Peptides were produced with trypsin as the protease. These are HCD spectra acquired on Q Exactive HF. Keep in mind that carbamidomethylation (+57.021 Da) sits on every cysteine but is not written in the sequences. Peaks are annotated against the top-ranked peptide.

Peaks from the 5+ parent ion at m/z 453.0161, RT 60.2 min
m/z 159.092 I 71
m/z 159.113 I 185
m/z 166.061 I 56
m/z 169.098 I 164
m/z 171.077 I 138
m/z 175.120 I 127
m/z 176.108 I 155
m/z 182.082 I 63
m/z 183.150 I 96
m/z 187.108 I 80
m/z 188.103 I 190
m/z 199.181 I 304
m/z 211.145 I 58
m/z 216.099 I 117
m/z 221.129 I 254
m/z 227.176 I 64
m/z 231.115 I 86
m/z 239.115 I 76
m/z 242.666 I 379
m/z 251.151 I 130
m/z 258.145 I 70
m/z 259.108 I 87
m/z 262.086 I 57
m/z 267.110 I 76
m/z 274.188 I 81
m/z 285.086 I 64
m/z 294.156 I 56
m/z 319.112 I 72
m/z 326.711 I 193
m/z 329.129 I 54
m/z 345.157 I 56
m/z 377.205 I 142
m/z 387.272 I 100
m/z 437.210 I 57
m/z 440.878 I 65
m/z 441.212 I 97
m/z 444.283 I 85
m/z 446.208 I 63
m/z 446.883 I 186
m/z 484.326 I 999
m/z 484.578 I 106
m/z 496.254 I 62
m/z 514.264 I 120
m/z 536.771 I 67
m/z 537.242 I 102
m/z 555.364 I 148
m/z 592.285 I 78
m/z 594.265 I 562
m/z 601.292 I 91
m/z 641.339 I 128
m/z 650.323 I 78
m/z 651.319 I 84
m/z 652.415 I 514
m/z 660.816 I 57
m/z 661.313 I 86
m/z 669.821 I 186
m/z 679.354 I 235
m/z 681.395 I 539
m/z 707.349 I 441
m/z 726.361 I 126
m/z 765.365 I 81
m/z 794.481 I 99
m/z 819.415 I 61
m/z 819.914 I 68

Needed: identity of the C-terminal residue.
Lysine, i.e. K.

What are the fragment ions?
a2 (188.10); b2 (216.10); y2-H2O (258.15); b3-H2O (345.16); y3 (377.21); b4-H2O (446.21); y11 3+ (446.88); y12 3+ (484.58); y4-H2O (496.25); y4 (514.26); y9 2+ (536.77); y10-H2O 2+ (592.29); y10 2+ (601.29); y5 (651.32); y11-H2O 2+ (660.82); y11-NH3 2+ (661.31); y11 2+ (669.82); y12 2+ (726.36); y6 (765.37); y14 2+ (819.42); y14 2+ 13C (819.91)

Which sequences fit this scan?
NTFTCSVLHEGLHNHHTEK
Reliability: 0.99
Other contenders: none

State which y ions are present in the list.
y3, y4, y5, y6, y9, y10, y11, y12 and y14.

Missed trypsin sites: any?
No, none.